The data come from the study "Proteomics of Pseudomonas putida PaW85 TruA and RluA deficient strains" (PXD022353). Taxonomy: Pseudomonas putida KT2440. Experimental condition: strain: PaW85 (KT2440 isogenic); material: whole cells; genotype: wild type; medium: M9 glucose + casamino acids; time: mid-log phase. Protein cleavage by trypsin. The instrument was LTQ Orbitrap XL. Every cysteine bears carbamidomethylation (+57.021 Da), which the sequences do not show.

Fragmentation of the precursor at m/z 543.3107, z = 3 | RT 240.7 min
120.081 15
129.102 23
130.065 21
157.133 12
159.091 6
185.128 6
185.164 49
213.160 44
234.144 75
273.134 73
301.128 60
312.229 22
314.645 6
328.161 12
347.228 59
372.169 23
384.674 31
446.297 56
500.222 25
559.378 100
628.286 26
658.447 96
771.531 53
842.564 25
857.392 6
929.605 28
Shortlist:
- NWAQQASALVLVISK - very strong
Molecular formula: C74H122N20O21; Theoretical neutral mass: 1626.9093 Da; Cleavages seen: 12 of 14; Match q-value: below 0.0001; Source protein: Oxidoreductase (Nitroreductase family) (PP_4588, Q88E78); Residues: 79-93; Organism: Pseudomonas putida; Residues the ladder does not order: N1-W2, S14-K15
Marked peaks: y1-H2O+ = 129.102; int(AL-CO) = 157.133; immonium W = 159.091; int(AL) = 185.128; int(LV-CO) = 185.164; int(LV) = 213.160; y2+ = 234.144; a2+ = 273.134; b2+ = 301.128; int(VLV) = 312.229; int(AQQ) = 328.161; y3+ = 347.228; b3+ = 372.169; y4+ = 446.297; b4+ = 500.222; y5+ = 559.378; b5+ = 628.286; y6+ = 658.447; y7+ = 771.531; y8+ = 842.564; b8+ = 857.392; y9+ = 929.605